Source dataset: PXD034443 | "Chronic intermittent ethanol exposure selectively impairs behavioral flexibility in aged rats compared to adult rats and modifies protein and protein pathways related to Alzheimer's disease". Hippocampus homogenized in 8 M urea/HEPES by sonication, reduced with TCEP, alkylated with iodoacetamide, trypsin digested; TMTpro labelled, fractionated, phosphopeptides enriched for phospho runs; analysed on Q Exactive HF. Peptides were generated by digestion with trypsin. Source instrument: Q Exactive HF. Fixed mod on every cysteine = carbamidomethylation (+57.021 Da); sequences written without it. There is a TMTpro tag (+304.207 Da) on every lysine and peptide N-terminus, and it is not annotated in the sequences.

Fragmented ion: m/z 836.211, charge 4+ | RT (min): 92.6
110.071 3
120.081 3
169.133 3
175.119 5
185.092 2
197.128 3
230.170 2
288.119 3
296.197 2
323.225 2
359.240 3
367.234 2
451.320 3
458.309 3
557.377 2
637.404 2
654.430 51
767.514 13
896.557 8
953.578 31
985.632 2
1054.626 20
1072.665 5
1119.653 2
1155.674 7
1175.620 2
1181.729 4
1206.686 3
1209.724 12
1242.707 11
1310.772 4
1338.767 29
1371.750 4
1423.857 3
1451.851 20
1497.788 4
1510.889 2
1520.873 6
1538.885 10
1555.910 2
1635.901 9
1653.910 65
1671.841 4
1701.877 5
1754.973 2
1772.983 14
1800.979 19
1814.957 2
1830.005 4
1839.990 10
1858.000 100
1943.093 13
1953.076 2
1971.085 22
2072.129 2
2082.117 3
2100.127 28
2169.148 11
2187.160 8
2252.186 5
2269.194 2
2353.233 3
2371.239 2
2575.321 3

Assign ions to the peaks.
1858.000	b11
1653.910	b9
654.430	y6
953.578	y9
1338.767	b6
2100.127	b13
1971.085	b12
1054.626	y10
1451.851	b7
1800.979	b10
1772.983	a10
767.514	y7
1943.093	a12
1209.724	b5
2169.148	b14-H2O
1242.707	y12
1839.990	b11-H2O
1538.885	b8
1635.901	b9-H2O
896.557	y8
2187.160	b14
1155.674	y11
1520.873	b8-H2O
1072.665	b4
175.119	y1
1310.772	a6
1371.750	y13
1830.005	a11
1181.729	a5
458.309	y4
120.081	F immonium
197.128	PV internal
2082.117	b13-H2O
359.240	y3
110.071	H immonium
288.119	TGE internal
169.133	PV-CO internal
2575.321	b18
1423.857	a7
2072.129	a13
367.234	PVVA internal
557.377	y5
985.632	b3
1953.076	b12-H2O
2371.239	b16-H2O
637.404	y6-NH3
296.197	PVV internal
1510.889	a8

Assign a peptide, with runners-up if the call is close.
KTFSHELSDFGLESTTGEIPVVAIR 99%

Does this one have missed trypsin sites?
1 skipped, after K1.

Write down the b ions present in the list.
b3, b4, b5, b6, b7, b8, b9, b10, b11, b12, b13, b14 and b18.

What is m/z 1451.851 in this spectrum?
Peak m/z 1451.851 -> b7: the first 7 residues (KTFSHEL), charge 1+.